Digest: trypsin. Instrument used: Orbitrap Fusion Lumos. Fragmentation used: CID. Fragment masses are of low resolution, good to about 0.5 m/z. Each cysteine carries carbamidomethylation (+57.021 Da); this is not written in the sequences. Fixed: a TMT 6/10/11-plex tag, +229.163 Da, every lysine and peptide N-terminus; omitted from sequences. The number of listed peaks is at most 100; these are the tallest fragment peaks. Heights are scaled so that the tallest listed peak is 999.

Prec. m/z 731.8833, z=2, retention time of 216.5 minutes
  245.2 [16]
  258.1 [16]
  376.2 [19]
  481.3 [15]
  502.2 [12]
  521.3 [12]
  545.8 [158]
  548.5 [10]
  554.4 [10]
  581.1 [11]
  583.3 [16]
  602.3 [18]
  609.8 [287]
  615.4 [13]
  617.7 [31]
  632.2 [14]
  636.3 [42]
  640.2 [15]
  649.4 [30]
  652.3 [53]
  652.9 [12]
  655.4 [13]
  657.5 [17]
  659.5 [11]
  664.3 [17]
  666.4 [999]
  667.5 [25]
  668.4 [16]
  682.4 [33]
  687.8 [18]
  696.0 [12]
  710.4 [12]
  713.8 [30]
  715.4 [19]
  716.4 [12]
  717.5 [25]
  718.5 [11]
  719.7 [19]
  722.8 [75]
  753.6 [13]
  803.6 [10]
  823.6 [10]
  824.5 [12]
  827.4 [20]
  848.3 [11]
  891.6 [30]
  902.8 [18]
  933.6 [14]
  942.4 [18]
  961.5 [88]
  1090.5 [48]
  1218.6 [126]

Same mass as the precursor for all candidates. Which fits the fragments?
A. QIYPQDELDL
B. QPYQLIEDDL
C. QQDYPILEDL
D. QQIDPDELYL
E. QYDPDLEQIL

E fits best. Matched b and y ions by option: 0 for A, 1 for B, 2 for C, 1 for D and 11 for E.

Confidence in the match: almost certain, 99%
Interpreted peaks:
636.3	b3+
722.8	precursor-H2O++
961.5	b6+
1090.5	b7+
1218.6	b8+